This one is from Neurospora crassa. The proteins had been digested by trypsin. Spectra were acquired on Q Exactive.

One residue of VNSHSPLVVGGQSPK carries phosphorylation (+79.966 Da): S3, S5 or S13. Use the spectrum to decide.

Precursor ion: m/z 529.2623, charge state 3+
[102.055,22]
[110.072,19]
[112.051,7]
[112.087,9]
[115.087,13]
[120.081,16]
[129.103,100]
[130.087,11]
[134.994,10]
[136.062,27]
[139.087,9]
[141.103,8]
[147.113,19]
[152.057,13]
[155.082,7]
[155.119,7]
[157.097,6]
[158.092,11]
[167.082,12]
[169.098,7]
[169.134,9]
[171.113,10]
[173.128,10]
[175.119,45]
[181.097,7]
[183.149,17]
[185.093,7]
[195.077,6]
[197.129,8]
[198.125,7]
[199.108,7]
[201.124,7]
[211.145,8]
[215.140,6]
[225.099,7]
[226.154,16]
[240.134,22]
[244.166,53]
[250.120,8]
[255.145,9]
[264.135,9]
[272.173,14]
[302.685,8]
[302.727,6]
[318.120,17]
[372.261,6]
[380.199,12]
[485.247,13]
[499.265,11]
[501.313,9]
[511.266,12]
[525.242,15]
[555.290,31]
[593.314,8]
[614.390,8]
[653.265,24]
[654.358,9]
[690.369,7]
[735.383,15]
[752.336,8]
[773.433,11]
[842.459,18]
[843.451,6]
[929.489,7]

Fits S13, not S5: b5 at 525.242, y6 at 653.265 and b7 at 735.383. The assignment to S13 agrees with b5 at 525.242, y6 at 653.265 and b7 at 735.383, while the assignment to S3 does not. It is on S13, making the peptide VNSHSPLVVGGQS(+79.97)PK.

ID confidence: 99%
Explained peaks: 110.072 [imm(H)] | 129.103 [y1-H2O] | 130.087 [y1-NH3] | 147.113 [y1] | 157.097 [y3-H3PO4++] | 226.154 [y2-H2O] | 244.166 [y2] | 525.242 [b5] | 555.290 [y6-H3PO4] | 653.265 [y6] | 654.358 [y7-H3PO4] | 735.383 [b7] | 752.336 [y7]